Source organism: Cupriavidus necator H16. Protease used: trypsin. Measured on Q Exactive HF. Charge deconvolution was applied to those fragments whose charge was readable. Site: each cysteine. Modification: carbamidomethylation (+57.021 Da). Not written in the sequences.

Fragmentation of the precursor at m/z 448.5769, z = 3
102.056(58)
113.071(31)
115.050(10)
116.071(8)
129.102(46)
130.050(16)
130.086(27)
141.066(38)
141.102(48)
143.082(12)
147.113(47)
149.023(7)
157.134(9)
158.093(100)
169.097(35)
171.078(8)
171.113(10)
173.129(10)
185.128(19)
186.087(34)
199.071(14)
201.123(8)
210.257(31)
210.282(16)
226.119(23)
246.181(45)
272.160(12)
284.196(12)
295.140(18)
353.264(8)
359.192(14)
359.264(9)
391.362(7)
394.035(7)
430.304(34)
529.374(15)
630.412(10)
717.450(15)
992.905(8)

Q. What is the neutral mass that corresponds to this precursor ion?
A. Mass (neutral) 1342.709 Da, computed as (m/z − 1.00728) × 3.

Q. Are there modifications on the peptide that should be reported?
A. No, none.

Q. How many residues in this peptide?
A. The peptide has 14 residues.

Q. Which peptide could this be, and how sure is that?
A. NAPAGSESTVAIVK
Confidence: near certain
Alternative assignments: -

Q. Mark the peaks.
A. 102.056: Imm-E | 129.102: y1-H2O | 130.086: y1-NH3 | 147.113: y1 | 158.093: a2 | 186.087: b2 | 226.119: int PAG | 246.181: y2 | 272.160: int TVA | 284.196: int VAI | 359.192: int STVA | 359.264: y3 | 430.304: y4 | 529.374: y5 | 630.412: y6 | 717.450: y7

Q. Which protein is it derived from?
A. Phasin (phaP1, Q0KBV4), residues 122 to 135.

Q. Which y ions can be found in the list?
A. y1, y2, y3, y4, y5, y6 and y7.